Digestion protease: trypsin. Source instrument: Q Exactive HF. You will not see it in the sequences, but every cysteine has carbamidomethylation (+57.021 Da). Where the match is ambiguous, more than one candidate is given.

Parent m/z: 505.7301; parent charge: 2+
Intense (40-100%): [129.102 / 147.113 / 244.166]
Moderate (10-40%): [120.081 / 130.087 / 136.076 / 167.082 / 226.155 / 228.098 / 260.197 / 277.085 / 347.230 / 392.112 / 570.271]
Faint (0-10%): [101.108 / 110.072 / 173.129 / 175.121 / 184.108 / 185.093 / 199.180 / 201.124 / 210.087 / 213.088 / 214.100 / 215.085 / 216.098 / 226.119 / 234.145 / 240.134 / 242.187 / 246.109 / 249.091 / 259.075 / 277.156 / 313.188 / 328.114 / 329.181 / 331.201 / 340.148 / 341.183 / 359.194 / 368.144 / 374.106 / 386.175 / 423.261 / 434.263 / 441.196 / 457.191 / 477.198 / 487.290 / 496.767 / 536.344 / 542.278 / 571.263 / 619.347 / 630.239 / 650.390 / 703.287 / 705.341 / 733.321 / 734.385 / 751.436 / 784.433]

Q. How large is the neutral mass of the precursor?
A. A neutral mass of 1009.446 Da follows from (m/z − 1.00728) × 2.

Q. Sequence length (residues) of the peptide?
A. 8 residues long.

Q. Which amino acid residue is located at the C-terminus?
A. Lysine (K).

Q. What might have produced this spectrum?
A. M(ox)EDIFDPK
Estimated confidence: 0.99

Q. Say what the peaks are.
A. imm. K at 101.108 | imm. F at 120.081 | y_1-H2O at 129.102 | y_1-NH3 at 130.087 | y_1 at 147.113 | b_2-CH4SO at 213.088 | y_2-H2O at 226.155 | y_2 at 244.166 | a_2 at 249.091 | b_2-H2O at 259.075 | b_2 at 277.085 | b_3-CH4SO at 328.114 | y_3-H2O at 341.183 | y_3 at 359.194 | b_3-H2O at 374.106 | b_3 at 392.112 | b_4-CH4SO at 441.196 | y_5 at 619.347